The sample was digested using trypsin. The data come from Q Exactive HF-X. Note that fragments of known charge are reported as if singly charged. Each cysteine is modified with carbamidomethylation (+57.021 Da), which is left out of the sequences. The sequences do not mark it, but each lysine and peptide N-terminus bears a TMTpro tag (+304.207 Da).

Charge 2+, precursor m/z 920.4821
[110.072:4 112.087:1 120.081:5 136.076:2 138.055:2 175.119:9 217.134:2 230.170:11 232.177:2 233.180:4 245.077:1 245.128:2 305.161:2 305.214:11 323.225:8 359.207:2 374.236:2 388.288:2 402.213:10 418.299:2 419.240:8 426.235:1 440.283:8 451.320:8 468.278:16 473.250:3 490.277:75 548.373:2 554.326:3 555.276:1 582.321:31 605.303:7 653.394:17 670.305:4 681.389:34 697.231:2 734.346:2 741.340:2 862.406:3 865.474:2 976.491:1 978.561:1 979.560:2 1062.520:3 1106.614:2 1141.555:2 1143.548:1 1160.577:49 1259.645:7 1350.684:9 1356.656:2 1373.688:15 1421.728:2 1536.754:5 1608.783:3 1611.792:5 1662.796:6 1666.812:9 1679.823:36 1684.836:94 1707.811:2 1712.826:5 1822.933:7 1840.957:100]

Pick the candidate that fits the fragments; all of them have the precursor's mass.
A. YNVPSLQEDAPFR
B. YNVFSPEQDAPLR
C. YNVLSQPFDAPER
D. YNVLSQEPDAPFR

Answer: A

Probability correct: 0.99
Peak annotations:
- imm R-NH3, 112.087
- imm F, 120.081
- imm Y, 136.076
- y1, 175.119
- y2-NH3, 305.161
- intact tag, 305.214
- y3-NH3, 402.213
- y3, 419.240
- internal-PSLQ, 426.235
- a1, 440.283
- b1, 468.278
- y4-NH3, 473.250
- y4, 490.277
- a2, 554.326
- internal-PSLQE, 555.276
- b2, 582.321
- y5, 605.303
- a3, 653.394
- internal-PSLQED, 670.305
- b3, 681.389
- y6, 734.346
- y7, 862.406
- b5, 865.474
- b6, 978.561
- b6 isotope, 979.560
- y9, 1062.520
- b7, 1106.614
- y10-H2O, 1141.555
- b9, 1350.684
- b10, 1421.728